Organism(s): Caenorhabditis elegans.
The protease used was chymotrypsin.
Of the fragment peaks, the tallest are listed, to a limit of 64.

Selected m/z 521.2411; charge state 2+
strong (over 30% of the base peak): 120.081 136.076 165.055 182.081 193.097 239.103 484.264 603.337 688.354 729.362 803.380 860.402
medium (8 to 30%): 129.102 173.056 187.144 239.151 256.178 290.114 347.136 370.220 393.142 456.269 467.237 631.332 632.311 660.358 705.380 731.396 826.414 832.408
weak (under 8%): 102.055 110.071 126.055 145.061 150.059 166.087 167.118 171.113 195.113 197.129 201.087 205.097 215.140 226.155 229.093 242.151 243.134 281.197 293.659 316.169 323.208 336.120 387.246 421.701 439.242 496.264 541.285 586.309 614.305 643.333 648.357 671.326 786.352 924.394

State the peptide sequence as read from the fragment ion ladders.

Charge 2+ and m/z 521.2411 put the neutral mass of the precursor at 1040.468 Da.

b series read N-terminus first; origin at a proton (1.007):
b2 256.178: +255.171 = maybe R + V; order not shown
b3 370.220: +114.042 = N
b4 484.264: +114.044 = N
b5 631.332: +147.068 = F
b6 688.354: +57.022 = G
b7 803.380: +115.026 = D
b8 860.402: +57.022 = G
Taking water and the last b ion from MH+ leaves 163.06 = Y

The steps fix <gap 255.171>NNFGDGY, where a mass stands for residues that they leave open.

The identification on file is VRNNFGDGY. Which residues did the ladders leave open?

The gap of 255.171 is VR, calculated 255.170.
Peptide mass: 1040.468 Da (calculated).

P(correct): 99%
Assignments:
b7: 803.380
y1: 182.081
Y immonium: 136.076
a5: 603.337
b4: 484.264
y2: 239.103
b8: 860.402
b6: 688.354
F immonium: 120.081
b2-NH3: 239.151
b5: 631.332
a6: 660.358
a4: 456.269
y4-H2O: 393.142
internal GD: 173.056
b3: 370.220
b2: 256.178
b4-NH3: 467.237
a8: 832.408
b5-NH3: 614.305
b6-NH3: 671.326
b7-NH3: 786.352
internal NN: 229.093
y3-H2O: 336.120
y8-H2O: 924.394
b8-H2O²⁺: 421.701
b5²⁺: 316.169
internal GD-CO: 145.061
internal FG: 205.097